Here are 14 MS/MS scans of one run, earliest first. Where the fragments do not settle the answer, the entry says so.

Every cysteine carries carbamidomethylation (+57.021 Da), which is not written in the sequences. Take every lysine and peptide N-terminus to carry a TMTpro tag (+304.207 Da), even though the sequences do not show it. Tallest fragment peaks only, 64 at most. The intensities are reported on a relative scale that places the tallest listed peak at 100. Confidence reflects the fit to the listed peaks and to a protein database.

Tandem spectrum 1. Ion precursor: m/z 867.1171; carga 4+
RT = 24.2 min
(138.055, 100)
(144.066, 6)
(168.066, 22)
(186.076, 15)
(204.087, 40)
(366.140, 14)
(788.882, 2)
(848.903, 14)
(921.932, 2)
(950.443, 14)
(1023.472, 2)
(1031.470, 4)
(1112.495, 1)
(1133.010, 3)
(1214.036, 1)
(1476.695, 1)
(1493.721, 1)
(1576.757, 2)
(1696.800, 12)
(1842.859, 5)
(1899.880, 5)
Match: not identified

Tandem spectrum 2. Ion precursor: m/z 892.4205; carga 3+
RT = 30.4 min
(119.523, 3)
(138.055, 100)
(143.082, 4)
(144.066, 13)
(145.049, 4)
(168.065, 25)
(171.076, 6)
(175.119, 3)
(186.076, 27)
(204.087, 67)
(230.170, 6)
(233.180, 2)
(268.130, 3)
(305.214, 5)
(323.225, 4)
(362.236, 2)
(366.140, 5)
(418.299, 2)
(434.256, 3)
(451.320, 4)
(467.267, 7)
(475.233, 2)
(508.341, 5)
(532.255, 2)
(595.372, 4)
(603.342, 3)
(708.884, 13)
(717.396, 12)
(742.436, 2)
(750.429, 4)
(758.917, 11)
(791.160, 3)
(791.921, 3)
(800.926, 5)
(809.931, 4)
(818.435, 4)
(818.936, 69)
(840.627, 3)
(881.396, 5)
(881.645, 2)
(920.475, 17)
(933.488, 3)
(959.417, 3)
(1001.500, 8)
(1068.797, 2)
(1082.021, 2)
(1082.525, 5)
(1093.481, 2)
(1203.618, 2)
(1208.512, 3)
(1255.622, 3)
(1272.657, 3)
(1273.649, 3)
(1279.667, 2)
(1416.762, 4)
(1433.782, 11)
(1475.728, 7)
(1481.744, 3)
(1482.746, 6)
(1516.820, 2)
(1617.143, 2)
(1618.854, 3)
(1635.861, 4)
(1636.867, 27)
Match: ENGSFSGK plus an N-glycan near 1241 Da; its composition is open
Chance of being right: 0.90
Could also be: none
Fragment assignments:
138.06 HexNAc fragment
144.07 HexNAc fragment
168.07 HexNAc-2H2O
186.08 HexNAc-H2O
204.09 HexNAc
305.21 whole tag
366.14 HexHexNAc
434.26 b1
451.32 y1
508.34 y2
595.37 y3
717.40 Y0(2+)
742.44 y4
818.94 Y1(2+)
920.48 Y2(2+)
1001.50 Y3(2+)
1082.53 Y4(2+)
1433.78 Y0
1636.87 Y1

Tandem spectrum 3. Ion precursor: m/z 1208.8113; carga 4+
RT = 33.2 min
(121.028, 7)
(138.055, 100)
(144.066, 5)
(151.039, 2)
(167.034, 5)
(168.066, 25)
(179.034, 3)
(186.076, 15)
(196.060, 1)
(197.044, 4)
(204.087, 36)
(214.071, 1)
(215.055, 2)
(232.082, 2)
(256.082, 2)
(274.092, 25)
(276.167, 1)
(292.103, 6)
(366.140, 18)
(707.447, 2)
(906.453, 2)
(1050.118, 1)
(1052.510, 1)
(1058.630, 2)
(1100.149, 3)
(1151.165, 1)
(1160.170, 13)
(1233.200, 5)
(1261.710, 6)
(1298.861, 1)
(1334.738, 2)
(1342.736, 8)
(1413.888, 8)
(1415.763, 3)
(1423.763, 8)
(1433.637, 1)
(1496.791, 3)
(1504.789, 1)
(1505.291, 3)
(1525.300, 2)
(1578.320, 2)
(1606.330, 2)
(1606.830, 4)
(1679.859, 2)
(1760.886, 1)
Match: KKEDALN(+2715.96)ETR
Chance of being right: 0.90
Could also be: none
Modified residues: an N-glycan of composition HexNAc5Hex6Fuc1NeuAc2 on N7
Theoretical neutral mass: 4831.2095 Da
Mass error: +1.4 ppm
Share of listed intensity explained: 84%
From protein: Clusterin (CLU, P10909)
Protein positions: 80-89
Fragment assignments:
138.06 HexNAc fragment
144.07 HexNAc fragment
168.07 HexNAc-2H2O
186.08 HexNAc-H2O
204.09 HexNAc
274.09 NeuAc-H2O
276.17 y2
292.10 NeuAc
366.14 HexHexNAc
707.45 b4(2+)
1058.63 Y0(2+)
1160.17 Y1(2+)
1233.20 Y1+Fuc(2+)
1261.71 Y2(2+)
1298.86 b3
1334.74 Y2+Fuc(2+)
1342.74 Y3(2+)
1413.89 b4
1423.76 Y4(2+)
1504.79 Y5(2+)
1505.29 Y5(2+) 13C

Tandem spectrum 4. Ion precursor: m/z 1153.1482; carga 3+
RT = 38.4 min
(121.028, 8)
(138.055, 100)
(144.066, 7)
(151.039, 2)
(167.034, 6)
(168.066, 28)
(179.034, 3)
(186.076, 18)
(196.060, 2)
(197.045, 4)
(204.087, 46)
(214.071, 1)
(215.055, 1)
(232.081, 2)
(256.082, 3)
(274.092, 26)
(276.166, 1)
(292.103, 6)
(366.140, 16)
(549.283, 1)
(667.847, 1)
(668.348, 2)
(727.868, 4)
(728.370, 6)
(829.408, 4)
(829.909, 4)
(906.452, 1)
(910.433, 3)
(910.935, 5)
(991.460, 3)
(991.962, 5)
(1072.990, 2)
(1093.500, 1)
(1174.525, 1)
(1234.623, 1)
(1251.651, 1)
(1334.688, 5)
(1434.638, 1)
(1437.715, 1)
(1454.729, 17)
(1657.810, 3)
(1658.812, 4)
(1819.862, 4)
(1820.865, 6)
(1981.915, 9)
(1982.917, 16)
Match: EDALN(+2204.77)ETR with an M+1 precursor
Chance of being right: 0.90
Could also be: none
Modified residues: an N-glycan of composition HexNAc4Hex5NeuAc2 on N5
Theoretical neutral mass: 3455.4152 Da
Share of listed intensity explained: 88%
From protein: Clusterin (CLU, P10909)
Protein positions: 82-89
Fragment assignments:
138.06 HexNAc fragment
144.07 HexNAc fragment
168.07 HexNAc-2H2O
186.08 HexNAc-H2O
204.09 HexNAc
274.09 NeuAc-H2O
276.17 y2
292.10 NeuAc
366.14 HexHexNAc
549.28 b2
727.87 Y1(2+)
728.37 Y1(2+) 13C
829.41 Y2(2+)
829.91 Y2(2+) 13C
910.43 Y3(2+)
910.94 Y3(2+) 13C
991.46 Y4(2+)
991.96 Y4(2+) 13C
1251.65 Y0
1454.73 Y1
1657.81 Y2
1658.81 Y2 13C
1819.86 Y3
1820.87 Y3 13C
1981.92 Y4
1982.92 Y4 13C

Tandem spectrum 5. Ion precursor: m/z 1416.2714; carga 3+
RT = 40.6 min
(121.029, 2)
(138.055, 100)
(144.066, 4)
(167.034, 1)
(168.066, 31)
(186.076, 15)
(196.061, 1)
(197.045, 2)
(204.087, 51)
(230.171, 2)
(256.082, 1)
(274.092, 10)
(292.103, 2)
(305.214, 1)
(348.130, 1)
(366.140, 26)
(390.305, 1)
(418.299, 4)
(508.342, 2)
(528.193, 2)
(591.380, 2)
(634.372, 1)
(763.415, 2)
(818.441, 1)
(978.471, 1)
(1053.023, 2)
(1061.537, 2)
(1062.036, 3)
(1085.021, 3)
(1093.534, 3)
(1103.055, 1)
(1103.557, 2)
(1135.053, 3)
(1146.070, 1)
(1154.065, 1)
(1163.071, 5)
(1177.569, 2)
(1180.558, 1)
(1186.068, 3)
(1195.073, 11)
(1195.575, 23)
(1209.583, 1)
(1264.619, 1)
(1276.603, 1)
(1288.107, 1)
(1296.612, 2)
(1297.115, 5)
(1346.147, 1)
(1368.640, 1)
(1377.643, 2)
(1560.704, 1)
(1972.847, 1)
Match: ISEENETTCYM(+15.99)GK carrying about 2061 Da of N-glycan of unsettled composition
Chance of being right: 0.90
Could also be: none
Fragment assignments:
138.06 HexNAc fragment
144.07 HexNAc fragment
168.07 HexNAc-2H2O
186.08 HexNAc-H2O
204.09 HexNAc
305.21 whole tag
366.14 HexHexNAc
390.31 a1
418.30 b1
508.34 y2
528.19 Hex2HexNAc
591.38 y3-CH4SO
634.37 b3
763.42 b4
818.44 y4
978.47 y5
1093.53 Y0(2+)
1180.56 y7
1195.07 Y1(2+)
1195.58 Y1(2+) 13C
1296.61 Y2(2+)
1297.12 Y2(2+) 13C
1368.64 b9
1377.64 Y3(2+)

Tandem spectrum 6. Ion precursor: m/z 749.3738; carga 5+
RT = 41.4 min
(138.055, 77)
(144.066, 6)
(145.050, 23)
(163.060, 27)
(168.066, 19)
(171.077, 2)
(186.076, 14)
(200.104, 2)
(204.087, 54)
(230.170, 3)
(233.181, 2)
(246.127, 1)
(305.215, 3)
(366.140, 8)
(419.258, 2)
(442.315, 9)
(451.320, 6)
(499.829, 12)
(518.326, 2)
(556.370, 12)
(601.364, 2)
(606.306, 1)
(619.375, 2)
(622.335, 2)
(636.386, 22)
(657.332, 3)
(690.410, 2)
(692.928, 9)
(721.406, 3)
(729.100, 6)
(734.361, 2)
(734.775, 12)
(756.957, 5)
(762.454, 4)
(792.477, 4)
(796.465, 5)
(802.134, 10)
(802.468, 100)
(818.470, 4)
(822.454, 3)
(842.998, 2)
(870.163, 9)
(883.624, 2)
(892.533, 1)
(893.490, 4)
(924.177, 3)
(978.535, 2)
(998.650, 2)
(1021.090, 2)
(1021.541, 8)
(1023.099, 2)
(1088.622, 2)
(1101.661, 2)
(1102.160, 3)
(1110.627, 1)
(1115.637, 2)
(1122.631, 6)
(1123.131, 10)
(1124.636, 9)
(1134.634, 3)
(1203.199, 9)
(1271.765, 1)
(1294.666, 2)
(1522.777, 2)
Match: N(+1540.53)VTAQICIDKK
Chance of being right: 0.90
Could also be: none
Modified residues: an N-glycan of composition HexNAc2Hex7 on N1
Theoretical neutral mass: 3741.8309 Da
Mass error: +0.5 ppm
Share of listed intensity explained: 73%
From protein: Collagen alpha-1(VI) chain (COL6A1, P12109)
Protein positions: 804-814
Fragment assignments:
138.06 HexNAc fragment
144.07 HexNAc fragment
168.07 HexNAc-2H2O
186.08 HexNAc-H2O
200.10 AQ internal
204.09 HexNAc
305.22 whole tag
366.14 HexHexNAc
419.26 b1
442.32 y2(2+)
451.32 y1
499.83 y3(2+)
518.33 b2
556.37 y4(2+)
601.36 b3-H2O
619.38 b3
636.39 y5(2+)
690.41 b4
692.93 y6(2+)
734.78 Y0(3+)
756.96 y7(2+)
792.48 y8(2+)
802.47 Y1(3+)
818.47 b5
843.00 y9(2+)
870.16 Y2(3+)
883.62 y2
892.53 y10(2+)
924.18 Y3(3+)
998.65 y3
1101.66 Y0(2+)
1102.16 Y0(2+) 13C
1203.20 Y1(2+)
1271.77 y5

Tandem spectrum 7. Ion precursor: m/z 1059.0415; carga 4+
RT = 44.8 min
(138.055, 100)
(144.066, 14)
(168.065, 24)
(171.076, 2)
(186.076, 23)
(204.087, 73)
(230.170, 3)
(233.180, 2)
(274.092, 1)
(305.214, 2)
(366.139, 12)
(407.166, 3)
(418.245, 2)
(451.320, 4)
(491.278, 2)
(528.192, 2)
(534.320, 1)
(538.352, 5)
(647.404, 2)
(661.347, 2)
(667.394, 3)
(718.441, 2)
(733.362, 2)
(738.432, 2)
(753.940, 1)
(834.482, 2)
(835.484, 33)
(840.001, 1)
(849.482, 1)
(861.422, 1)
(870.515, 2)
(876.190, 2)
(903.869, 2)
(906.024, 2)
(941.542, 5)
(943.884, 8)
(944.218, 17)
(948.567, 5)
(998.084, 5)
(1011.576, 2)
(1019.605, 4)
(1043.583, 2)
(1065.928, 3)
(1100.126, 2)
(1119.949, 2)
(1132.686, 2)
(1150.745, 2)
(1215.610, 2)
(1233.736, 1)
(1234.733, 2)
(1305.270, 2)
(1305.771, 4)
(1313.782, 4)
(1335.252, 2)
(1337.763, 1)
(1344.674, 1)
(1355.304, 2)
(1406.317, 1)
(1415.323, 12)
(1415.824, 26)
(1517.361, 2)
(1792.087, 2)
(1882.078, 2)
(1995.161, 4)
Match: TQLAKNETLALPAESK, glycosylated (about 1607 Da of glycan, composition uncertain)
Chance of being right: 0.90
Could also be: none
Fragment assignments:
138.06 HexNAc fragment
144.07 HexNAc fragment
168.07 HexNAc-2H2O
186.08 HexNAc-H2O
204.09 HexNAc
305.21 whole tag
366.14 HexHexNAc
418.25 y5(2+)
451.32 y1
528.19 Hex2HexNAc
534.32 b2
538.35 y2
647.40 b3
667.39 y3
718.44 b4
738.43 y4
835.48 y5
840.00 b10(2+)
876.19 Y0(3+)
943.88 Y1(3+)
944.22 Y1(3+) 13C
948.57 y6
1011.58 Y2(3+)
1019.61 y7
1132.69 y8
1150.75 b5
1233.74 y9
1234.73 y9 13C
1313.78 Y0(2+)
1415.32 Y1(2+)
1415.82 Y1(2+) 13C
1792.09 b11

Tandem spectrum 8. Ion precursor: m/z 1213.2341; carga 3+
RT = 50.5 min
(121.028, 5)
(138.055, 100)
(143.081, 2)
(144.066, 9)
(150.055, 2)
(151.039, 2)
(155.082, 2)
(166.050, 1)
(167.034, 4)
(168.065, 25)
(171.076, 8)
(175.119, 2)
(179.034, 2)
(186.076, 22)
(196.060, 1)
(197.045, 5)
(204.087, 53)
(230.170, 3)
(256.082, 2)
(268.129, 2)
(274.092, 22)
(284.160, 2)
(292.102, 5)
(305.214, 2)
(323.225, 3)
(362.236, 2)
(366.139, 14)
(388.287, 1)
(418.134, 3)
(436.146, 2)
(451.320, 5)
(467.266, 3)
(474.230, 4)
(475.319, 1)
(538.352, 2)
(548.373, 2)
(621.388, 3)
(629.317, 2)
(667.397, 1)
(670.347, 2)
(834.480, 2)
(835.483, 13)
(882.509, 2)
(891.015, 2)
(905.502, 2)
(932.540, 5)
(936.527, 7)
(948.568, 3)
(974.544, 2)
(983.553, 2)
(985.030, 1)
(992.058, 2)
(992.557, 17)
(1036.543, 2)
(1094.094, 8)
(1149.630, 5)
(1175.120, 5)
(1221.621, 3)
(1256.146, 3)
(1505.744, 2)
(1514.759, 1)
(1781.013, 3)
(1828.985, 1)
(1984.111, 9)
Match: NETLALPAESK, glycosylated (about 1857 Da of glycan, composition uncertain)
Chance of being right: 0.90
Could also be: none
Fragment assignments:
138.06 HexNAc fragment
144.07 HexNAc fragment
168.07 HexNAc-2H2O
186.08 HexNAc-H2O
204.09 HexNAc
274.09 NeuAc-H2O
292.10 NeuAc
305.21 whole tag
366.14 HexHexNAc
451.32 y1
538.35 y2
667.40 y3
835.48 y5
891.02 Y0(2+)
948.57 y6
992.56 Y1(2+)
1094.09 Y2(2+)
1175.12 Y3(2+)
1256.15 Y4(2+)
1781.01 Y0
1984.11 Y1

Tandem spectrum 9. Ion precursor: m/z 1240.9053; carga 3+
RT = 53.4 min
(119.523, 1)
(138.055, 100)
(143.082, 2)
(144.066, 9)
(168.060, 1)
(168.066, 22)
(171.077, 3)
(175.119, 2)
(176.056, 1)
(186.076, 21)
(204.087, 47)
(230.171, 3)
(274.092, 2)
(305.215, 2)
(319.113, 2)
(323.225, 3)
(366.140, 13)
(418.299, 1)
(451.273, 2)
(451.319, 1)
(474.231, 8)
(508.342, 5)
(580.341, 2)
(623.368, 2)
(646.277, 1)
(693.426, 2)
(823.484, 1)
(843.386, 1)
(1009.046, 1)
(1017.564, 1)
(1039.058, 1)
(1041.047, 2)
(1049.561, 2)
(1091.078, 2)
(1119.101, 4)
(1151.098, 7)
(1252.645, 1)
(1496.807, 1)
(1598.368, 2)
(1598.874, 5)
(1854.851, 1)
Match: GAFISN(+1622.58)FSM(+15.99)TVDGK
Chance of being right: 0.90
Could also be: none
Modified residues: an N-glycan of composition HexNAc4Hex5 on N6 and oxidation on M9
Theoretical neutral mass: 3719.6878 Da
Mass error: +1.7 ppm
Share of listed intensity explained: 81%
From protein: Inter-alpha-trypsin inhibitor heavy chain H2 (ITIH2, P19823)
Protein positions: 113-126
Fragment assignments:
138.06 HexNAc fragment
144.07 HexNAc fragment
168.07 HexNAc-2H2O
186.08 HexNAc-H2O
204.09 HexNAc
305.22 whole tag
366.14 HexHexNAc
451.32 y1
508.34 y2
580.34 b3
623.37 y3
693.43 b4
823.48 y5
1049.56 Y0(2+)
1151.10 Y1(2+)
1252.65 Y2(2+)

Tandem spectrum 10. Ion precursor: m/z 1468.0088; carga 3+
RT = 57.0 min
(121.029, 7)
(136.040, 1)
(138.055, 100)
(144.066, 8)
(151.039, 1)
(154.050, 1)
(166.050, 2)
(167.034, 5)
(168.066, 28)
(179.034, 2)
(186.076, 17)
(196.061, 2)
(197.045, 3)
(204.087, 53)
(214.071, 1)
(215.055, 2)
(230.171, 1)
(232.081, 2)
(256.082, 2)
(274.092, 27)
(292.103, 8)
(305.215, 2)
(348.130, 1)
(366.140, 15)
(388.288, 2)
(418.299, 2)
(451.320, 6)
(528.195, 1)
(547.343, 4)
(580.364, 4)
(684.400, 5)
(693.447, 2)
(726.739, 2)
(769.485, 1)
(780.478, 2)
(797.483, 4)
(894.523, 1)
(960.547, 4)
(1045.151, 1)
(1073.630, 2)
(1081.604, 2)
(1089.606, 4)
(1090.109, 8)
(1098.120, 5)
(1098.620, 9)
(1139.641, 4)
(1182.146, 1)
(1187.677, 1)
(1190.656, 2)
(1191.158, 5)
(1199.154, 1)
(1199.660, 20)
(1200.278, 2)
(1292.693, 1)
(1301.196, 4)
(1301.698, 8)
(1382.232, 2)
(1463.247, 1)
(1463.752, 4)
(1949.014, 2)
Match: LEHLYLNN(+2204.77)NSIEK with an M+2 precursor
Chance of being right: 0.90
Could also be: none
Modified residues: an N-glycan of composition HexNAc4Hex5NeuAc2 on N8
Theoretical neutral mass: 4398.9968 Da
Share of listed intensity explained: 83%
From protein: Prolargin (PRELP, P51888)
Protein positions: 313-325
Fragment assignments:
138.06 HexNAc fragment
144.07 HexNAc fragment
168.07 HexNAc-2H2O
186.08 HexNAc-H2O
204.09 HexNAc
274.09 NeuAc-H2O
292.10 NeuAc
305.22 whole tag
366.14 HexHexNAc
418.30 b1
451.32 y1
528.20 Hex2HexNAc
547.34 b2
580.36 y2
684.40 b3
693.45 y3
769.49 a4
780.48 y4
797.48 b4
894.52 y5
960.55 b5
1073.63 b6
1098.12 Y0(2+)
1098.62 Y0(2+) 13C
1187.68 b7
1199.66 Y1(2+)
1301.20 Y2(2+)
1301.70 Y2(2+) 13C
1382.23 Y3(2+)
1463.25 Y4(2+)
1463.75 Y4(2+) 13C

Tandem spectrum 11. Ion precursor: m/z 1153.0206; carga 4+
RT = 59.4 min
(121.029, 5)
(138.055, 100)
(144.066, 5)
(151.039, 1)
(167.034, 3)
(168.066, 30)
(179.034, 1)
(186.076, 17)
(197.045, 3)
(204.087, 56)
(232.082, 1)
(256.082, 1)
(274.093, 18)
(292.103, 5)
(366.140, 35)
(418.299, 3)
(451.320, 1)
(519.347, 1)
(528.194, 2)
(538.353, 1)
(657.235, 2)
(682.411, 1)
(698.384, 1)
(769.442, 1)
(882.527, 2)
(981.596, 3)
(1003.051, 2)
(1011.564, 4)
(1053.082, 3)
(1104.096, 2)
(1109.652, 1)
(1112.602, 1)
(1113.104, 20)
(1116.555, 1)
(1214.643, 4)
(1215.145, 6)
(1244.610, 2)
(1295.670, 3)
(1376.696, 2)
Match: ITYSIVQTNCSK carrying about 2587 Da of N-glycan of unsettled composition
Chance of being right: 0.90
Could also be: none
Fragment assignments:
138.06 HexNAc fragment
144.07 HexNAc fragment
168.07 HexNAc-2H2O
186.08 HexNAc-H2O
204.09 HexNAc
274.09 NeuAc-H2O
292.10 NeuAc
366.14 HexHexNAc
418.30 b1
451.32 y1
519.35 b2
528.19 Hex2HexNAc
538.35 y2
657.24 HexHexNAcNeuAc
682.41 b3
698.38 y3
769.44 b4
882.53 b5
981.60 b6
1011.56 Y0(2+)
1109.65 b7
1113.10 Y1(2+)
1214.64 Y2(2+)
1215.15 Y2(2+) 13C
1295.67 Y3(2+)
1376.70 Y4(2+)

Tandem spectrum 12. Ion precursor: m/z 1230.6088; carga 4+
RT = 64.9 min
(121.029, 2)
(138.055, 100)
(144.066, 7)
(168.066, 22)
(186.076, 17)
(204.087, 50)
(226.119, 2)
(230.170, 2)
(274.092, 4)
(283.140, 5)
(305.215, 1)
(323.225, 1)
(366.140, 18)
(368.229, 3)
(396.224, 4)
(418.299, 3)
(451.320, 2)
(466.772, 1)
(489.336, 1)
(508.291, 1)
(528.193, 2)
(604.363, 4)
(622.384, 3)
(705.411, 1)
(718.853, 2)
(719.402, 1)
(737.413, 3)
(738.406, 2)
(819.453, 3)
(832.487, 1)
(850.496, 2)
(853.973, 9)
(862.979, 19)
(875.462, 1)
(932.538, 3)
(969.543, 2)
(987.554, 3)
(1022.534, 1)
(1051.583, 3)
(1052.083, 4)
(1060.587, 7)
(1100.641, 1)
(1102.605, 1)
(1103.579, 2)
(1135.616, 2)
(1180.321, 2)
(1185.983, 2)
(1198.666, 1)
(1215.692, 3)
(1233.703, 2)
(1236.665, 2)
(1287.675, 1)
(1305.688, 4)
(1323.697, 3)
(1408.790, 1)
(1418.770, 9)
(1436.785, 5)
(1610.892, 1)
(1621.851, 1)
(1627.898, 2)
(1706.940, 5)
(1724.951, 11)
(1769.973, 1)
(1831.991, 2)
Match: no peptide assigned

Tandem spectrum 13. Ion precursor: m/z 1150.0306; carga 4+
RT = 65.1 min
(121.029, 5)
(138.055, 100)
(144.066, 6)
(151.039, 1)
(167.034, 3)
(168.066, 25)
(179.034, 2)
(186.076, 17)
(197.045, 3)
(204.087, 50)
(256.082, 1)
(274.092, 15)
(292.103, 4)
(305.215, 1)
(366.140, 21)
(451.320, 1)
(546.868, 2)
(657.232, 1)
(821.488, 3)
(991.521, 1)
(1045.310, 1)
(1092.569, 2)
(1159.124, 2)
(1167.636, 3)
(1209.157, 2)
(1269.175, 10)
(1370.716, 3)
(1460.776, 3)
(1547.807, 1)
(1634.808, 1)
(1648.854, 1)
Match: GPNLTSPASITFTTGLEAPR plus an N-glycan near 2263 Da; its composition is open
Chance of being right: 0.90
Could also be: none
Fragment assignments:
138.06 HexNAc fragment
144.07 HexNAc fragment
168.07 HexNAc-2H2O
186.08 HexNAc-H2O
204.09 HexNAc
274.09 NeuAc-H2O
292.10 NeuAc
305.22 whole tag
366.14 HexHexNAc
657.23 HexHexNAcNeuAc
991.52 y9
1092.57 y10
1167.64 Y0(2+)
1269.18 Y1(2+)
1370.72 Y2(2+)
1460.78 y14
1547.81 y15
1648.85 y16

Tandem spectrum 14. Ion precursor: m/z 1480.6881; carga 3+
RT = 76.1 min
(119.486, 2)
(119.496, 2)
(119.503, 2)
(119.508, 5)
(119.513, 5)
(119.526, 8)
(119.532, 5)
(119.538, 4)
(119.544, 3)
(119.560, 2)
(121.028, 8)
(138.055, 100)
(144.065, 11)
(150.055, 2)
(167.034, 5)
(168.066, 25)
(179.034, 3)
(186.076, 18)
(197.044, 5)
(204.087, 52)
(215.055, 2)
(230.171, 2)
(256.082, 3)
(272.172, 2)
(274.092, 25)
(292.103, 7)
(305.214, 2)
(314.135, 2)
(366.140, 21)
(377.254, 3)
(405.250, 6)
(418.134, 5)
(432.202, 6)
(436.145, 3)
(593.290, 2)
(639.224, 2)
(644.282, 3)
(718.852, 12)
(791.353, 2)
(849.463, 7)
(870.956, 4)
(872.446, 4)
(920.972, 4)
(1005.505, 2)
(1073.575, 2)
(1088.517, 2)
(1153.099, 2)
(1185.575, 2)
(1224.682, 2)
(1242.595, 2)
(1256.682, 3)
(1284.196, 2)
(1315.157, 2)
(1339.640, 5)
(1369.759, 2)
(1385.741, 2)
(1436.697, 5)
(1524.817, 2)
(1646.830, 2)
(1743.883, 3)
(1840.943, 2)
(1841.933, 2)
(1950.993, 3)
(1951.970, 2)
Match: no confident match

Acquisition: The sample is from Homo sapiens. Glycoproteomic profiling of human aortic valve leaflets to study extracellular matrix and proteoglycan (hyalectan) remodeling in calcific aortic valve disease. Control valves from transplant donors were compared with noncalcified and calcified regions of diseased valves, multiplexed by TMTpro labelling with a pooled reference channel. Recorded for this sample: material: aortic valve leaflet; extract: guanidine HCl extract, glycopeptide enriched (HILIC-Z); multiplexed groups: control valve, noncalcified and calcified regions of diseased valve, pooled reference. Protein digestion was performed with trypsin. Acquisition: HCD on Orbitrap Ascend.